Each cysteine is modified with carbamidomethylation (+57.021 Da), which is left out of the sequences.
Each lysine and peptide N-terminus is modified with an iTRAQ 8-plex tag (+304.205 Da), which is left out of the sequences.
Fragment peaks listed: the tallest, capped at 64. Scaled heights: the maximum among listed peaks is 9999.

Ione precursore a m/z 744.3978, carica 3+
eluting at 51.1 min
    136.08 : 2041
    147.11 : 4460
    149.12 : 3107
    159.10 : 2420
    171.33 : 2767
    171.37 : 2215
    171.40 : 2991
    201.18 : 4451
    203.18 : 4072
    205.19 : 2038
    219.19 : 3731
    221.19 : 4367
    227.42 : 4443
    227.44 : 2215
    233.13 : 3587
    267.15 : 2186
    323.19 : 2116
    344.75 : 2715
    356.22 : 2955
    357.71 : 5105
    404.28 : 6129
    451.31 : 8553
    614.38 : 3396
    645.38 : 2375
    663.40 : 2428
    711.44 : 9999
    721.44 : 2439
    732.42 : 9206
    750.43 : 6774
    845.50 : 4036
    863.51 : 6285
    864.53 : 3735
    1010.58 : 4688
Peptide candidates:
* VSATSIFFESM(+15.99)PYK (prob. 0.99)
Mods: oxidation on M11 | Calculated mass: 2230.1805 Da | Share of listed intensity explained: 51% | Backbone bonds with an ion: 8 of 13 | Source protein: Serine hydroxymethyltransferase (SHMT2, A0A452DPN1) | Position in protein: 181-194 | Species: Capra hircus | Observed mass: 2230.172 Da | Order taken from the database: S2-T4, F8-M11
Peak assignments: 451.31 y1, 614.38 y2, 711.44 y3, 356.22 y3^2+, 404.28 b1, 663.40 b4, 750.43 b5, 863.51 b6, 1010.58 b7, 645.38 b4-18, 732.42 b5-18, 845.50 b6-18, 136.08 Imm-Y

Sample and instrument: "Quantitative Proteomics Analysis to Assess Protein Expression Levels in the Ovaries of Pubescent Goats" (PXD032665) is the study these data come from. Sample: Capra hircus. Experimental condition: strain: Anhui white goat; material: ovary; itraq mix: prepubertal and pubertal ovaries. Protein digestion was performed with trypsin. The data come from Q Exactive HF.